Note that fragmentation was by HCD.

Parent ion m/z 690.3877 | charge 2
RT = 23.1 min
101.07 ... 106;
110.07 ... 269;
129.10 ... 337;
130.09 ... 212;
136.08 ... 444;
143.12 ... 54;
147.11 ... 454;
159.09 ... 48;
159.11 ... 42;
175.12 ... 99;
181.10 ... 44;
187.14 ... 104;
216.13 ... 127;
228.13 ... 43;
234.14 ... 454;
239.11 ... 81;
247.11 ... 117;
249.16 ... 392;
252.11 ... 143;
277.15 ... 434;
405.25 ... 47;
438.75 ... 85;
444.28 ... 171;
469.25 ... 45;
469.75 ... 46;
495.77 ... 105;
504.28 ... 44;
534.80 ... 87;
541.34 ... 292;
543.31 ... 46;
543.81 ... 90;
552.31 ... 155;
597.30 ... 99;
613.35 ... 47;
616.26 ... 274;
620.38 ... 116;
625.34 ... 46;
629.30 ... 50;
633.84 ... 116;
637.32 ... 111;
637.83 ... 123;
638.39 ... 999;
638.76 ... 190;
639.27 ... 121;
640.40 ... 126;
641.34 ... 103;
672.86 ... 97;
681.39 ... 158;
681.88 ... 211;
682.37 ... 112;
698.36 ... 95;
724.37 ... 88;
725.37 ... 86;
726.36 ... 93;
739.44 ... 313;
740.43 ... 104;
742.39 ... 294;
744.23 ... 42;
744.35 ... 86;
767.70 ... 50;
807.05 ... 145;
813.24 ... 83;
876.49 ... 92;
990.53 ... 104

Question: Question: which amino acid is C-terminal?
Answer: Residue: lysine (K).

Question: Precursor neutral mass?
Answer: Multiplying (m/z − 1.00728) by 2 gives a neutral mass of 1378.761 Da.

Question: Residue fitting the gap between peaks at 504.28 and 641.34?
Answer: The gap comes to 137.06. The residue that fits is histidine (H), residue mass 137.06.

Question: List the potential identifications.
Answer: LYINHTPPPLSK, probability 0.99

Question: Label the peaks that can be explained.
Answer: immonium H 110.07 | y1-H2O 129.10 | y1-NH3 130.09 | immonium Y 136.08 | y1 147.11 | y2-H2O 216.13 | internal IN 228.13 | y2 234.14 | internal HT 239.11 | a2 249.16 | internal NH 252.11 | b2 277.15 | internal PPPL 405.25 | y8 2+ 438.75 | y4 444.28 | y9 2+ 495.77 | b4 504.28 | y5 541.34 | y10-H2O 2+ 543.31 | y10-NH3 2+ 543.81 | y10 2+ 552.31 | a5 613.35 | y6-H2O 620.38 | y11-NH3 2+ 625.34 | y11 2+ 633.84 | y6 638.39 | b5 641.34 | precursor-H2O 2+ 681.39 | precursor-NH3 2+ 681.88 | b6-H2O 724.37 | b6-NH3 725.37 | y7 739.44 | b6 742.39 | y8 876.49 | y9 990.53